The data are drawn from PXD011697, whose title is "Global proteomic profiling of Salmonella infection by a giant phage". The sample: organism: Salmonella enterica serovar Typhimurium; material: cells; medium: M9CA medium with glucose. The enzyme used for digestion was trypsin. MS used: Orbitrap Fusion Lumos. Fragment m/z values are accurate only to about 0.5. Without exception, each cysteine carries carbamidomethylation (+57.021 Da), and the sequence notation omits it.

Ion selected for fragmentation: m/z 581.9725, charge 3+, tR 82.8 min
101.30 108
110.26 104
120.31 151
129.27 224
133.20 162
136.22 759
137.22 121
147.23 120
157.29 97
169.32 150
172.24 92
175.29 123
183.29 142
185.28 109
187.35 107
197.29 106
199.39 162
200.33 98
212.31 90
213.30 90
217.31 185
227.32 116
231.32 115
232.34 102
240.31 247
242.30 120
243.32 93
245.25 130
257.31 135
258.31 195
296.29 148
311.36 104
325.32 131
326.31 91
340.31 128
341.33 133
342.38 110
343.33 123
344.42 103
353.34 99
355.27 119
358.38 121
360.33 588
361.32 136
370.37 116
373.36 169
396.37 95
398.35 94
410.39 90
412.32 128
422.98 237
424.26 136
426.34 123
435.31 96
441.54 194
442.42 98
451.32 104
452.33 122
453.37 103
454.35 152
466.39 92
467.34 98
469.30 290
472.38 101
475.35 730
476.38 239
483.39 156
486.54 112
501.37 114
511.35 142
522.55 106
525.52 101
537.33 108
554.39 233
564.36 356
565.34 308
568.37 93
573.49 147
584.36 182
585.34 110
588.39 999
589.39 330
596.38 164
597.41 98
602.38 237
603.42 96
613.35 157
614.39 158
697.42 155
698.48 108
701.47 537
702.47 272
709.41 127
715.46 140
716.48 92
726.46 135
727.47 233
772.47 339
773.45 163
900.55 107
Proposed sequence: MLQQTIEQALLDQGR (prob. 99%)
Modifications: none
Monoisotopic mass: 1742.8985 Da
Explained intensity: 36%
Cleavages seen: 12 of 14
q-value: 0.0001
Precursor neutral mass: 1742.896 Da
Ion assignments: y1 at 175.29 | y3 at 360.33 | y4 at 475.35 | y5 at 588.39 | y6 at 701.47 | y7 at 772.47 | y8 at 900.55 | b2 at 245.25 | b3 at 373.36 | b4 at 501.37 | b5 at 602.38 | b6 at 715.46 | b7++ at 422.98 | b9++ at 522.55 | b3-H2O at 355.27 | b5-H2O at 584.36 | b6-H2O at 697.42 | y3 13C at 361.32 | y4 13C at 476.38 | y5 13C at 589.39 | b5 13C at 603.42 | y6 13C at 702.47 | y7 13C at 773.45